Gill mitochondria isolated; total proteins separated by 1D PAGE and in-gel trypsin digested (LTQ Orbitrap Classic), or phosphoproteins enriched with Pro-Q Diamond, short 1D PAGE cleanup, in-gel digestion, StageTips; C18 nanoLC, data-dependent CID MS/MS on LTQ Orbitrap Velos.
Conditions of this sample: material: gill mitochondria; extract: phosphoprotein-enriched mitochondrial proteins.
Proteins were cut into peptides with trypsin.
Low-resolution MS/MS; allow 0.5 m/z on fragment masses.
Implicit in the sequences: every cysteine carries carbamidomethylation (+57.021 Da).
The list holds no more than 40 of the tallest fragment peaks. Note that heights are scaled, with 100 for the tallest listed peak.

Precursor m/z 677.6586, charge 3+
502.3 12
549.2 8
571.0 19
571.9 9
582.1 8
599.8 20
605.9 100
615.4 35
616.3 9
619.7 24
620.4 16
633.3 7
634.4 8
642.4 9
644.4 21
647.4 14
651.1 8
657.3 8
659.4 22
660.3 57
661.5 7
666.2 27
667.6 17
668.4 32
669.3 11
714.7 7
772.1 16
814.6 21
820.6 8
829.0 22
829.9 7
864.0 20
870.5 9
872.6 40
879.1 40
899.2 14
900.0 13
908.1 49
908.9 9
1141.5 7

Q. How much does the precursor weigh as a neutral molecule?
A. First m/z − 1.00728, then × 3: 2029.954 Da.

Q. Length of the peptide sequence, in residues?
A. The peptide has 18 residues.

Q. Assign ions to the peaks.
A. 647.4 y5 | 615.4 y10²⁺ | 714.7 y12²⁺ | 772.1 y13²⁺ | 829.0 y14²⁺ | 872.6 y15²⁺ | 582.1 y15³⁺ | 908.1 y16²⁺ | 605.9 y16³⁺ | 644.4 y17³⁺ | 814.6 b15²⁺ | 879.1 b16²⁺ | 657.3 b7-NH3 | 502.3 y8²⁺ or y4-NH3

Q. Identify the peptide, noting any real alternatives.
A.
1. TDASNNAKPENEIKDEQK	99%

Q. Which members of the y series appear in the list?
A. y5, y10, y12, y13, y14, y15, y16 and y17.

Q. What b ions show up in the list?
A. b15 and b16.

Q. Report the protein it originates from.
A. 5'-AMP-activated protein kinase subunit beta-1 (A0A8W8HT89), residues 151 to 168; the same sequence is also encoded elsewhere (other genes: 2).